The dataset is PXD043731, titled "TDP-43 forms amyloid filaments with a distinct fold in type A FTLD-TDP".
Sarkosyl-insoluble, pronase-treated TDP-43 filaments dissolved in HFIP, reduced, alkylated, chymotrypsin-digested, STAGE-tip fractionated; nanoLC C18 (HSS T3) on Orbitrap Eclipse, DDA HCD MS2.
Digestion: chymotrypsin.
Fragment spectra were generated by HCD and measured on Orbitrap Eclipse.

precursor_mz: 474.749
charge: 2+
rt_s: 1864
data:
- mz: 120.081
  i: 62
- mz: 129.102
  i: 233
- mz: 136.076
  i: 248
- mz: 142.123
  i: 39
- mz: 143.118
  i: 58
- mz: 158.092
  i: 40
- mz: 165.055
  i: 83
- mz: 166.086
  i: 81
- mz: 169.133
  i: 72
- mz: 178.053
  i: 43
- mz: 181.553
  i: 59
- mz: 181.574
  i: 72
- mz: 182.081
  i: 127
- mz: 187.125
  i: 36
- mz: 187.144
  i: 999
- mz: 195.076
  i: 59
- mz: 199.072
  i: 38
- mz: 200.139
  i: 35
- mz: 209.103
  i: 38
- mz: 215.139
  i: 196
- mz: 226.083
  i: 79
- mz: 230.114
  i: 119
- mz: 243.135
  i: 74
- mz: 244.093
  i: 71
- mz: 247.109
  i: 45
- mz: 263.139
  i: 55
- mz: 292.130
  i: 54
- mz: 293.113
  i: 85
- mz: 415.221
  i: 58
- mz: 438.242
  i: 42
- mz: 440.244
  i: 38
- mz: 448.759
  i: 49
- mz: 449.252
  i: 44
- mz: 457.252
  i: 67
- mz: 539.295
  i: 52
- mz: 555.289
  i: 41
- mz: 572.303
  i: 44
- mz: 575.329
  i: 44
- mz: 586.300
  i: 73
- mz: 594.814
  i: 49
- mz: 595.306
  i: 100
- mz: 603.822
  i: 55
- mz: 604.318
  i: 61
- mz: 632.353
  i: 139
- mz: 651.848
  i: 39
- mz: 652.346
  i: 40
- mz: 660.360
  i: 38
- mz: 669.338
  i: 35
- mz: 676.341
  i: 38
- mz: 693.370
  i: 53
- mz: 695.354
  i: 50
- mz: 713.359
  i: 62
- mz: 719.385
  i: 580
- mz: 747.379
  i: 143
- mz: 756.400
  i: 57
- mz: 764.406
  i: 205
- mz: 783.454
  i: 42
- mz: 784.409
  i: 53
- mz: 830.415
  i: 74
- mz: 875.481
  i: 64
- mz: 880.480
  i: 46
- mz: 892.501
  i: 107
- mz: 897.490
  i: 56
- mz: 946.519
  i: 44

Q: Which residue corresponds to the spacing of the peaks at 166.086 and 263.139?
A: The gap comes to 97.053. The residue that fits is proline (P), residue mass 97.053.

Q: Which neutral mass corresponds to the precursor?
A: Taking the proton mass 1.00728 off the m/z and then multiplying by 2 gives 947.483 Da.

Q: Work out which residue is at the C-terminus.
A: Phenylalanine (F).

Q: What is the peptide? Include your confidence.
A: TQSGGVRPF - confident, 99%

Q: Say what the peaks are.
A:
120.081	Imm-F
166.086	y1
230.114	b2
263.139	y2
415.221	y8-H2O++
575.329	y5
632.353	y6
669.338	b7-NH3
719.385	y7
830.415	y8-NH3

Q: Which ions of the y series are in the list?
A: y1, y2, y5, y6 and y7.